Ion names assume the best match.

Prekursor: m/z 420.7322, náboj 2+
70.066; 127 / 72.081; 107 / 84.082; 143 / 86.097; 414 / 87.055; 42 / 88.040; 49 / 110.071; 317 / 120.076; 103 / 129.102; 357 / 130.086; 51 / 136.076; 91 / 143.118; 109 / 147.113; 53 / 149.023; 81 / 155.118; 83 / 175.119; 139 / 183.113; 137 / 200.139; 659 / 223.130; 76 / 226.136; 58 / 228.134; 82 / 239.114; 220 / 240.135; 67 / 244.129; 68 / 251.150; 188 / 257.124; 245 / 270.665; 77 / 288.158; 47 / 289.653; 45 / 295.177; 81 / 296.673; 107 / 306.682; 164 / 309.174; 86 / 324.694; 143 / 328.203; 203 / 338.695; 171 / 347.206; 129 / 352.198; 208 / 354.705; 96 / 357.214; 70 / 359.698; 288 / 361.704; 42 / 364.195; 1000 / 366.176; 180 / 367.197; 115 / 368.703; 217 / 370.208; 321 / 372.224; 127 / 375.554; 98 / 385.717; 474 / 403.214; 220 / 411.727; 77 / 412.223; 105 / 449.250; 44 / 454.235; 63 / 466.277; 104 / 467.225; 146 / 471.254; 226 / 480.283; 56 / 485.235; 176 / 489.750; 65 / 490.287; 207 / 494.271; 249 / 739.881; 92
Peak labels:
ion	m/z
Imm-K-NH3	84.08
Imm-L/I	86.10
a1	87.06
Imm-D	88.04
Imm-H	110.07
a2	200.14
b2	228.13
y2-H2O	239.11
y2	257.12
y3-H2O	352.20
y6-H2O^2	354.71
internal-LKD	357.21
internal-DLH	366.18
y3	370.21
prec-H2O^2	411.73
prec-NH3^2	412.22
y4-H2O	467.23
b4	471.25
y4	485.24
internal-KDLH	494.27
Possible identities: {"NLKDLHT": "probable, 95%"}
PTMs: none; Calculated mass: 839.4501 Da; Mass error: -0.3 ppm; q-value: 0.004; Source protein: Decorin (Dcn, P28654); Species: Mus musculus; Termini: one end was not made by the enzyme

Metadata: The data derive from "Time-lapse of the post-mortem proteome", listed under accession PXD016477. The sample under study is from Mus musculus. The sample: strain: CBB6F1; material: mandible (dentary); genotype: wild type; treatment: post-mortem at 21 °C; time: 24 h post-mortem. The sample was digested using trypsin. The experiment used Q Exactive as its mass spectrometer.